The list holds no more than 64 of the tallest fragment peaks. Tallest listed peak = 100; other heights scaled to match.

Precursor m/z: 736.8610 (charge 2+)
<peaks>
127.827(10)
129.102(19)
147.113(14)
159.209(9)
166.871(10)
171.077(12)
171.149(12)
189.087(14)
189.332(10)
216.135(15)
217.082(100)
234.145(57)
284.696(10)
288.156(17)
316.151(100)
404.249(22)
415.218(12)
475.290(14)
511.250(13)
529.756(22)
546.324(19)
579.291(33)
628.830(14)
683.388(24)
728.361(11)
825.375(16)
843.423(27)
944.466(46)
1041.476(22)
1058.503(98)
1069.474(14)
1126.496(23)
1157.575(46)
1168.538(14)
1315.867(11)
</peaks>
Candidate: TDVVNTC(+57.02)HAAGISK
Confidence: very high, 99%
Elemental formula: C60H101N19O22S | Precursor mass error: -1.0 ppm | Explained intensity: 86% | Source protein: RNA-splicing ligase RtcB homolog (LOC113508025, A0A7E5X325) | Protein's organism: Trichoplusia ni | Observed mass: 1471.707 Da | Residues the ladder does not order: T1-D2
Peaks accounted for: y1 at 147.113, y2 at 234.145, y4 at 404.249, y5 at 475.290, y6 at 546.324, y7 at 683.388, y8 at 843.423, y9 at 944.466, y10 at 1058.503, y10^2 at 529.756, y11 at 1157.575, y11^2 at 579.291, y12^2 at 628.830, b2 at 217.082, b3 at 316.151, b4 at 415.218, b10 at 1069.474, b11 at 1126.496, y1-H2O at 129.102, y2-H2O at 216.135, y10-NH3 at 1041.476, b5-H2O at 511.250, a2 at 189.087, a3 at 288.156

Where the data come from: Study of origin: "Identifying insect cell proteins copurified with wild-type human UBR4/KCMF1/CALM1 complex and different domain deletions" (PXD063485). The sample was prepared from Trichoplusia ni. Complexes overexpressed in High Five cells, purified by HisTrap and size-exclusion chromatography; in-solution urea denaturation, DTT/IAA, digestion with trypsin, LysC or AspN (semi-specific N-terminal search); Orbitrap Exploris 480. Experimental condition: strain: High Five cells; material: purified recombinant human UBR4/KCMF1/CALM1 complex with copurified insect proteins; extract: HisTrap affinity and size-exclusion purification. The protease used was trypsin. Recorded with HCD fragmentation (instrument: Orbitrap Exploris 480).